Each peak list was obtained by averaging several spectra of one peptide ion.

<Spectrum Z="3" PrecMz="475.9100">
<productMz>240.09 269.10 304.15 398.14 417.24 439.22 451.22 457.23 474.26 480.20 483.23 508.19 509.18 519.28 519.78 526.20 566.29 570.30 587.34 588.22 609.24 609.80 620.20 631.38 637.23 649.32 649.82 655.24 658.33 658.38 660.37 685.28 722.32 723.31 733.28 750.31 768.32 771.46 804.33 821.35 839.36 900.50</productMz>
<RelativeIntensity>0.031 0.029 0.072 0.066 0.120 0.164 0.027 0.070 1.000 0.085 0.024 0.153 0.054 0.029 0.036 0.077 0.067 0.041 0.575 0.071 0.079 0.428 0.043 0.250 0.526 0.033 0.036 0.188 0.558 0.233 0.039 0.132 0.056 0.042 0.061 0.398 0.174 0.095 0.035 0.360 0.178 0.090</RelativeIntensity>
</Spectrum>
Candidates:
#1 EQMHELALGLER, high, 99%
PTMs: none
Bond coverage: 8 of 11
Peaks accounted for: b2-H2O at 240.09 | int MH at 269.10 | y2 at 304.15 | int MHE at 398.14 | y3 at 417.24 | int HELA at 451.22 | y4-NH3 at 457.23 | y4 at 474.26 | b4-H2O at 508.19 | y9^2 at 519.28 | y9^2 13C at 519.78 | b4 at 526.20 | y5 at 587.34 | b5-H2O at 637.23 | b5 at 655.24 | y6 at 658.38 | b6-H2O at 750.31 | b6 at 768.32 | y7 at 771.46 | b7-H2O at 821.35 | b7 at 839.36 | y8 at 900.50

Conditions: The sample was prepared from Zea mays. Peptide fragmentation: CID.